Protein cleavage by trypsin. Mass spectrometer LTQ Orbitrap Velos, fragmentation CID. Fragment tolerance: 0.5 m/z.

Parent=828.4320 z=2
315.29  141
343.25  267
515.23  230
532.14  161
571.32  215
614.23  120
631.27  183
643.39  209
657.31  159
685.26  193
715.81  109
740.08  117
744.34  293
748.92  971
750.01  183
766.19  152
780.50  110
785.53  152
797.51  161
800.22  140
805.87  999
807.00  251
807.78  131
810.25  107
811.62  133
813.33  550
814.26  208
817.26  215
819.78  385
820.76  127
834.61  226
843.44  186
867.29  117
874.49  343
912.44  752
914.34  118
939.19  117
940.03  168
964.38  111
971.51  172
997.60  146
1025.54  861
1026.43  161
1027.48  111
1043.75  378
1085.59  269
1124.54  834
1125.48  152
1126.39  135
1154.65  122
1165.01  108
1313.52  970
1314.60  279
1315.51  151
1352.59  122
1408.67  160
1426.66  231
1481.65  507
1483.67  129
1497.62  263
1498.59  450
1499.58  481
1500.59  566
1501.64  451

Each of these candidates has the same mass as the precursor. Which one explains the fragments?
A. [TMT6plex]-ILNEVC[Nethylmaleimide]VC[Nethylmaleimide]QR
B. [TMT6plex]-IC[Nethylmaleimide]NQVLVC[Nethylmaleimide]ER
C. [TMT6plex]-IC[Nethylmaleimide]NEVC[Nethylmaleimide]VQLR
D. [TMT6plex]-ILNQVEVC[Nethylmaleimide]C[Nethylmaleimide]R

B, sequence [TMT6plex]-IC[Nethylmaleimide]NQVLVC[Nethylmaleimide]ER.

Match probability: 99%
Labelled peaks: 315.29 (a1), 343.25 (b1), 515.23 (y3-NH3), 532.14 (y3), 571.32 (b2), 614.23 (y4-NH3), 631.27 (y4), 657.31 (a3), 685.26 (b3), 744.34 (y5), 813.33 (b4), 814.26 (b4 isotope), 819.78 (parent-H2O 2+), 843.44 (y6), 912.44 (b5), 971.51 (y7), 1025.54 (b6), 1026.43 (b6 isotope), 1085.59 (y8), 1124.54 (b7), 1125.48 (b7 isotope), 1313.52 (y9), 1314.60 (y9 isotope), 1352.59 (b8), 1481.65 (b9)